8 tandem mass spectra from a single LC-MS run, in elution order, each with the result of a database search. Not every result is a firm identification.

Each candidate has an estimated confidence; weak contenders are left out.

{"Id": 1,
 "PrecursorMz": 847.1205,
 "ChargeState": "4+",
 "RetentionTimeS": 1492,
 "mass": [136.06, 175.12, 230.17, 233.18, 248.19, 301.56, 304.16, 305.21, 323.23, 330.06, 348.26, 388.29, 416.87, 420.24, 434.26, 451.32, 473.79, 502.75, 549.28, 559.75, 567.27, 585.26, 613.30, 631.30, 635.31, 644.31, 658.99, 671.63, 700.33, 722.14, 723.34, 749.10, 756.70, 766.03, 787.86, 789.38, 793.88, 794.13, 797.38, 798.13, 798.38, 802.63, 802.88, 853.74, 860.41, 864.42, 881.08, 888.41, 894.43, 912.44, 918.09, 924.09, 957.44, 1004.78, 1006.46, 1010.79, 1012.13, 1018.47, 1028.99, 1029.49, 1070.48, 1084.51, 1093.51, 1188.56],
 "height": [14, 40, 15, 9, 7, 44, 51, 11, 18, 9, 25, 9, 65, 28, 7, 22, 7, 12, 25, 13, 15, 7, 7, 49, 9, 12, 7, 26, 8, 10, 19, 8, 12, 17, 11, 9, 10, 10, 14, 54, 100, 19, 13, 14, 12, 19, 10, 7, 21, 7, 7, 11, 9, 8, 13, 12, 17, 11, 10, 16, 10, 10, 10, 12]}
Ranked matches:
- [TMTpro]-DEPSRDEPSQEAERAPS[Phospho]QPPS[Phospho]PTEER (confidence 98%)
Elemental formula: C126[13C]7H212N38[15N]2O59P2; Theoretical neutral mass: 3384.4469 Da; Precursor mass error: +1.8 ppm; Share of listed intensity explained: 30%; From protein: Gem-associated protein 5 (Gemin5, Q8BX17); Protein positions: 1394-1419; Precursor neutral mass: 3384.453 Da
Explained peaks:
| m/z | ion |
|---|---|
| 175.12 | y1 |
| 304.16 | y2 |
| 631.30 | y5 |
| 420.24 | b1 |
| 549.28 | b2 |
| 502.75 | b6(2+) |
| 567.27 | b7(2+) |
| 723.34 | b10(2+) |
| 787.86 | b11(2+) |
| 644.31 | b14(3+) |
| 613.30 | y5-H2O |
| 797.38 | y7-H3PO4 |
| 894.43 | y8-H3PO4 |
| 957.44 | b14-NH3(2+) |
| 1084.51 | b17-H3PO4(2+) |
| 585.26 | int(PSRDE) |
| 305.21 | tag ion |

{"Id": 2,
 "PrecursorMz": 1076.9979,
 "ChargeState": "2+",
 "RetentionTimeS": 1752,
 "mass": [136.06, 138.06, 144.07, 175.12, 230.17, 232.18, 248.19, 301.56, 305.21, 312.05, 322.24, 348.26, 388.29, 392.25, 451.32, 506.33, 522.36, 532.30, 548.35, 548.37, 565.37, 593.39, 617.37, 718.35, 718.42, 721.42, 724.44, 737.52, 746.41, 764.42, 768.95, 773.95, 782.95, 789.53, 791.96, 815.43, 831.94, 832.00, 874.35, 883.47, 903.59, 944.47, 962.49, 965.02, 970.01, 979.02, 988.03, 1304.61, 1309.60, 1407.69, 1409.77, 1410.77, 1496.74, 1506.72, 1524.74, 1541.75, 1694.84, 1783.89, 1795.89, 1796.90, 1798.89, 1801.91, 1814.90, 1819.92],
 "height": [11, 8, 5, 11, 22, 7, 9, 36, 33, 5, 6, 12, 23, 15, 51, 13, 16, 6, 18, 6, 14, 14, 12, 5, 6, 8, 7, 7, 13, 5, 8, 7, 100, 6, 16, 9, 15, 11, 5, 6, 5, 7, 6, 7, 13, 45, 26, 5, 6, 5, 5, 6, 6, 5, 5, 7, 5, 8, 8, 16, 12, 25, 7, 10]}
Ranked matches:
- [TMTpro]-SRSES[Phospho]ETS[Phospho]TMAAK[TMTpro] (confidence 20%)
- [TMTpro]-SRS[Phospho]ESETS[Phospho]TMAAK[TMTpro] (confidence 15%)
- [TMTpro]-SRSES[Phospho]ET[Phospho]STMAAK[TMTpro] (confidence 10%)
- [TMTpro]-SRSES[Phospho]ETST[Phospho]MAAK[TMTpro] (confidence 10%)
Too few site-determining ions to place the modification firmly.
Precursor neutral mass: 2151.981 Da
Explained peaks, taking the likeliest candidate:
| m/z | ion |
|---|---|
| 451.32 | y1 |
| 522.36 | y2 |
| 593.39 | y3 |
| 724.44 | y4 |
| 392.25 | b1 |
| 548.35 | b2 |
| 764.42 | b4 |
| 617.37 | b3-H2O |
| 746.41 | b4-H2O |
| 962.49 | b6-H3PO4 |
| 305.21 | tag ion |

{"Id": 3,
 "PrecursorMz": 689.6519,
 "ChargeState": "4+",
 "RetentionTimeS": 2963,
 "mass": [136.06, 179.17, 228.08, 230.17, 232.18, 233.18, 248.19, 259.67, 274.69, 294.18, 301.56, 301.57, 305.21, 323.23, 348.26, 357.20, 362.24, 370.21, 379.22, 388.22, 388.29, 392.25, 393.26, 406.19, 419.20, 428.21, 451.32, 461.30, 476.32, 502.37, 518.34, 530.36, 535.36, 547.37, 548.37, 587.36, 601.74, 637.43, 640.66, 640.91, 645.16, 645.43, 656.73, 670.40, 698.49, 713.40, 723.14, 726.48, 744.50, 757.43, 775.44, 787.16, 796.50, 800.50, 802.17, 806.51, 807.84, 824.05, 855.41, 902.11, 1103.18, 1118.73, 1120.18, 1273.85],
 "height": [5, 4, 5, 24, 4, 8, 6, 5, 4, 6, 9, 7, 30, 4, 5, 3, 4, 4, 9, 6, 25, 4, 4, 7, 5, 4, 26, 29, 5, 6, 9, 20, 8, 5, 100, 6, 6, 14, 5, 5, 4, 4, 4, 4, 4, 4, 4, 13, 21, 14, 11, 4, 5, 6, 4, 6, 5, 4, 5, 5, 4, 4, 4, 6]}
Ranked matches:
- [TMTpro]-GRS[Phospho]TS[Phospho]PK[TMTpro]PK[TMTpro]PVPK[TMTpro] (confidence 90%)
- [TMTpro]-GRS[Phospho]T[Phospho]SPK[TMTpro]PK[TMTpro]PVPK[TMTpro] (confidence 5%)
Too few site-determining ions to place the modification firmly.
Elemental formula: C93[13C]28H209N23[15N]8O35P2; Theoretical neutral mass: 2754.5705 Da; Precursor mass error: +2.9 ppm; Share of listed intensity explained: 48%; From protein: E3 ubiquitin-protein ligase MYCBP2 (Mycbp2, Q7TPH6); Protein positions: 2966-2978; Precursor neutral mass: 2754.578 Da
Explained peaks, taking the likeliest candidate:
| m/z | ion |
|---|---|
| 451.32 | y1 |
| 548.37 | y2 |
| 274.69 | y2(2+) |
| 744.50 | y4 |
| 1273.85 | y6 |
| 637.43 | y6(2+) |
| 902.11 | y8(2+) |
| 601.74 | y8(3+) |
| 362.24 | b1 |
| 518.34 | b2 |
| 259.67 | b2(2+) |
| 530.36 | y2-H2O |
| 726.48 | y4-H2O |
| 587.36 | b3-H3PO4 |
| 294.18 | b3-H3PO4(2+) |
| 855.41 | b5-H3PO4 |
| 428.21 | b5-H3PO4(2+) |
| 305.21 | tag ion |

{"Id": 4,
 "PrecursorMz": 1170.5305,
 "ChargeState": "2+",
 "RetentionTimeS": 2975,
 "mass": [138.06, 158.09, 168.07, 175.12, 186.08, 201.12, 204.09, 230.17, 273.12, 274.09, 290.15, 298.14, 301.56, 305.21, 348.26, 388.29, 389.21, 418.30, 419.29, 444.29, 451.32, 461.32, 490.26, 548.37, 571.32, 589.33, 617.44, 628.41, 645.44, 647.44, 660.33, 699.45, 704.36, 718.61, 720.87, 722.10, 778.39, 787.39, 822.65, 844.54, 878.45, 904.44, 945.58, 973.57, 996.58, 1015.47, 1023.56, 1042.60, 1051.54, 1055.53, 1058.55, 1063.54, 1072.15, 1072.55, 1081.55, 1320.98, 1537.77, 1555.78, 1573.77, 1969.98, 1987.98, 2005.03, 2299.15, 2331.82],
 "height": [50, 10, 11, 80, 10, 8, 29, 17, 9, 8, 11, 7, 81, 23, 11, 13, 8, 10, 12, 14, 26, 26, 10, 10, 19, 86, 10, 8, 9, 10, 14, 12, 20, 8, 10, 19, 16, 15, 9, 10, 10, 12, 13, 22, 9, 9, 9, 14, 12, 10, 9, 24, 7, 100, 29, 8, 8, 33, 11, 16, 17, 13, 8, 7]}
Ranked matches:
- [TMTpro]-RLAAQES[Phospho]S[Phospho]EAEDVTVDR (confidence 98%)
Elemental formula: C83[13C]7H153N25[15N]2O41P2; Theoretical neutral mass: 2339.0368 Da; Precursor mass error: +4.1 ppm; Share of listed intensity explained: 36%; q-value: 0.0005; From protein: WASH complex subunit 2 (Washc2, Q6PGL7); Protein positions: 1042-1058; Precursor neutral mass: 2339.046 Da
Explained peaks:
| m/z | ion |
|---|---|
| 175.12 | y1 |
| 290.15 | y2 |
| 389.21 | y3 |
| 490.26 | y4 |
| 589.33 | y5 |
| 704.36 | y6 |
| 904.44 | y8 |
| 461.32 | b1 |
| 645.44 | b3 |
| 844.54 | b5 |
| 973.57 | b6 |
| 158.09 | y1-NH3 |
| 273.12 | y2-NH3 |
| 571.32 | y5-H2O |
| 1015.47 | y9-H2O |
| 628.41 | b3-NH3 |
| 699.45 | b4-NH3 |
| 1042.60 | b7-H3PO4 |
| 617.44 | a3 |
| 945.58 | a6 |
| 305.21 | tag ion |

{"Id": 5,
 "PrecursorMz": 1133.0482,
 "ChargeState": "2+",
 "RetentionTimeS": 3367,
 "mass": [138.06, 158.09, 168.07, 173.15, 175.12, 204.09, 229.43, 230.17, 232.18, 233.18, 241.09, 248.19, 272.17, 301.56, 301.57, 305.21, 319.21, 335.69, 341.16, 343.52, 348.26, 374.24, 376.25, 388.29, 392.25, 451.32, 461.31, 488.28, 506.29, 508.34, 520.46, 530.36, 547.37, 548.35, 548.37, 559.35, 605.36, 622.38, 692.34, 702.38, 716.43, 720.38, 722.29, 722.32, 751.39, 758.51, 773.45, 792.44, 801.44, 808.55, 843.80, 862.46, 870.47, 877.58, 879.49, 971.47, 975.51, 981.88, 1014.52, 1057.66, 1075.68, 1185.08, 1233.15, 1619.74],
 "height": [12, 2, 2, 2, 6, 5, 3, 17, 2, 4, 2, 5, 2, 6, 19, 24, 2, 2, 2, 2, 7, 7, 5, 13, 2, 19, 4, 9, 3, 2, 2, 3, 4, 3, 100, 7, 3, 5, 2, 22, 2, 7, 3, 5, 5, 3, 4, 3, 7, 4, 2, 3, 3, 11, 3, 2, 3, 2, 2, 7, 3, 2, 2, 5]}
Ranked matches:
- [TMTpro]-SNVDVS[Phospho]SGVEDEDPK[TMTpro] (confidence 55%)
- [TMTpro]-SNVDVSS[Phospho]GVEDEDPK[TMTpro] (confidence 40%)
Too few site-determining ions to place the modification firmly.
From protein: Membrane-associated phosphatidylinositol transfer protein 3 (Pitpnm3, Q3UHE1); Protein positions: 321-335; Precursor neutral mass: 2264.082 Da
Explained peaks, taking the likeliest candidate:
| m/z | ion |
|---|---|
| 451.32 | y1 |
| 548.37 | y2 |
| 792.44 | y4 |
| 392.25 | b1 |
| 506.29 | b2 |
| 605.36 | b3 |
| 720.38 | b4 |
| 530.36 | y2-H2O |
| 488.28 | b2-H2O |
| 702.38 | b4-H2O |
| 801.44 | b5-H2O |
| 975.51 | b7-H3PO4 |
| 1619.74 | b13-H3PO4 |
| 305.21 | tag ion |

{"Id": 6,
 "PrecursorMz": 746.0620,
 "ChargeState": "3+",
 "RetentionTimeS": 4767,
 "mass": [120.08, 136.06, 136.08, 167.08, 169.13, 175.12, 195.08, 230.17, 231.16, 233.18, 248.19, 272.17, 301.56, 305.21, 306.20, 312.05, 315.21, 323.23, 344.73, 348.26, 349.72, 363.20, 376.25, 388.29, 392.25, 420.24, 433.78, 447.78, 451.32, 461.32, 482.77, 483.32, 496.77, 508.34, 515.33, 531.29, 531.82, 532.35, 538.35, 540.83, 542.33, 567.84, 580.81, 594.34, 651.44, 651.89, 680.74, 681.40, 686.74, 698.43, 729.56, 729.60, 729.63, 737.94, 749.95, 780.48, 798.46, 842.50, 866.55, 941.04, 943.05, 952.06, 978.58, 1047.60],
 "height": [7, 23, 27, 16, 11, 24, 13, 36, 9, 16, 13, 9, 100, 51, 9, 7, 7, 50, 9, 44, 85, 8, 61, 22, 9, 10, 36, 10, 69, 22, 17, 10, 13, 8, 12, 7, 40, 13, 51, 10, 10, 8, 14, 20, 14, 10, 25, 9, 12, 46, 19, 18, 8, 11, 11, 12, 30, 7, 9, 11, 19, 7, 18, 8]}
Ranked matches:
- [TMTpro]-RAPS[Phospho]PVVS[Phospho]PTELSK[TMTpro] (confidence 99%)
Elemental formula: C80[13C]14H162N20[15N]4O33P2; Theoretical neutral mass: 2235.1562 Da; Precursor mass error: +3.5 ppm; Share of listed intensity explained: 34%; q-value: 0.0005; From protein: SH3 and multiple ankyrin repeat domains protein 2 (Shank2, Q80Z38); Protein positions: 1331-1344; Precursor neutral mass: 2235.164 Da
Explained peaks:
| m/z | ion |
|---|---|
| 451.32 | y1 |
| 538.35 | y2 |
| 651.44 | y3 |
| 780.48 | y4 |
| 978.58 | y6 |
| 461.32 | b1 |
| 231.16 | b1(2+) |
| 532.35 | b2 |
| 315.21 | b3(2+) |
| 496.77 | b6(2+) |
| 1047.60 | y7-H3PO4 |
| 515.33 | b2-NH3 |
| 698.43 | b4-H3PO4 |
| 349.72 | b4-H3PO4(2+) |
| 447.78 | b6-H3PO4(2+) |
| 580.81 | b8-H3PO4(2+) |
| 305.21 | tag ion |

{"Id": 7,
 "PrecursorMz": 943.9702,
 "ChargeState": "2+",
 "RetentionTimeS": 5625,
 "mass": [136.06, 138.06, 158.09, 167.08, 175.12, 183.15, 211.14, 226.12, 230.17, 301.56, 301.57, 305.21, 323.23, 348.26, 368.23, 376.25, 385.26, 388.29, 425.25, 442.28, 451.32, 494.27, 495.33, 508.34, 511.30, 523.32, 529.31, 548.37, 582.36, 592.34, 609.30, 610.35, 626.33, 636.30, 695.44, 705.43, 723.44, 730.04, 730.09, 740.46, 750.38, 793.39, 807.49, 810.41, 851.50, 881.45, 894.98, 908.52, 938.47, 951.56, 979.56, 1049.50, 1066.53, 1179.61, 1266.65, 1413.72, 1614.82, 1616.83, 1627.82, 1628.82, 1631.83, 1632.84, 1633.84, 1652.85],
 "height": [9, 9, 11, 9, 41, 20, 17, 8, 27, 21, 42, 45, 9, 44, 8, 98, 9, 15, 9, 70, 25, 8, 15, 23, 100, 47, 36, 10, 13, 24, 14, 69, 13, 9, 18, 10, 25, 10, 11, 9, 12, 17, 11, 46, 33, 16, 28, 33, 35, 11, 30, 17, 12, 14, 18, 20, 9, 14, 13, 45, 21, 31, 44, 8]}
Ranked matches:
- [TMTpro]-AFSIQGAPSDS[Phospho]GPLR (confidence 60%)
- [TMTpro]-AFSIQGAPS[Phospho]DSGPLR (confidence 40%)
Too few site-determining ions to place the modification firmly.
Precursor neutral mass: 1885.926 Da
Explained peaks, taking the likeliest candidate:
| m/z | ion |
|---|---|
| 175.12 | y1 |
| 385.26 | y3 |
| 442.28 | y4 |
| 376.25 | b1 |
| 523.32 | b2 |
| 610.35 | b3 |
| 723.44 | b4 |
| 851.50 | b5 |
| 908.52 | b6 |
| 979.56 | b7 |
| 158.09 | y1-NH3 |
| 368.23 | y3-NH3 |
| 425.25 | y4-NH3 |
| 511.30 | y5-H3PO4 |
| 626.33 | y6-H3PO4 |
| 810.41 | y8-H3PO4 |
| 881.45 | y9-H3PO4 |
| 938.47 | y10-H3PO4 |
| 1066.53 | y11-H3PO4 |
| 1179.61 | y12-H3PO4 |
| 1266.65 | y13-H3PO4 |
| 1413.72 | y14-H3PO4 |
| 592.34 | b3-H2O |
| 705.43 | b4-H2O |
| 348.26 | a1 |
| 495.33 | a2 |
| 582.36 | a3 |
| 695.44 | a4 |
| 951.56 | a7 |
| 894.98 | p-H3PO4(2+) |
| 183.15 | int(PL-CO) |
| 211.14 | int(PL) |
| 226.12 | int(GAP) |
| 305.21 | tag ion |

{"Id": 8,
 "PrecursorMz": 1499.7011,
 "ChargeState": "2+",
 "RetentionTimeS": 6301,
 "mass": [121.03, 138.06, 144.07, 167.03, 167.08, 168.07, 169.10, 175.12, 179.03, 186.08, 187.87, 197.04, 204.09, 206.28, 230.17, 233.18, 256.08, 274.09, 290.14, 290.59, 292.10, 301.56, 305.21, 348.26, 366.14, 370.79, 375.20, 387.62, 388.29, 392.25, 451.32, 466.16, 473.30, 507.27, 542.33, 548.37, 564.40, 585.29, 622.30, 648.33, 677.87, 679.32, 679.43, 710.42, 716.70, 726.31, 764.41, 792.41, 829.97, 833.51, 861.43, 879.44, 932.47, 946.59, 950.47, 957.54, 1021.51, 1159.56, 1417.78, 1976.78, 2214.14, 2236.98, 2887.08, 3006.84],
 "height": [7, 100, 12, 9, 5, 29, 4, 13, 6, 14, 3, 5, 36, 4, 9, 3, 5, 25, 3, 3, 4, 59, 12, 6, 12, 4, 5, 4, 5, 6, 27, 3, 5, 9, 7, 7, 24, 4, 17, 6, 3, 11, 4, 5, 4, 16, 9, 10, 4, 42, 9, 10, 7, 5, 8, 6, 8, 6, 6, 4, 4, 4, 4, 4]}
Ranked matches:
- [TMTpro]-SDDGLSAAS[Phospho]S[Phospho]PEPGTSELPGDLK[TMTpro] (confidence 85%)
Elemental formula: C108[13C]14H200N26[15N]4O52P2; Theoretical neutral mass: 2997.3754 Da; Precursor mass error: +4.1 ppm; Share of listed intensity explained: 32%; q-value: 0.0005; From protein: B-cell lymphoma/leukemia 11B (Bcl11b, Q99PV8); Protein positions: 487-509; Precursor neutral mass: 2997.388 Da
Explained peaks:
| m/z | ion |
|---|---|
| 451.32 | y1 |
| 564.40 | y2 |
| 679.43 | y3 |
| 833.51 | y5 |
| 946.59 | y6 |
| 1417.78 | y11 |
| 392.25 | b1 |
| 507.27 | b2 |
| 622.30 | b3 |
| 679.32 | b4 |
| 792.41 | b5 |
| 879.44 | b6 |
| 950.47 | b7 |
| 1021.51 | b8 |
| 861.43 | b6-H2O |
| 932.47 | b7-H2O |
| 764.41 | a5 |
| 585.29 | int(PGTSEL) |
| 305.21 | tag ion |

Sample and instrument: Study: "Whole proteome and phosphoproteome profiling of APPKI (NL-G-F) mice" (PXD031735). Sample: Mus musculus. Protease used: trypsin. The measurements used Q Exactive HF as the mass spectrometer and HCD for fragmentation.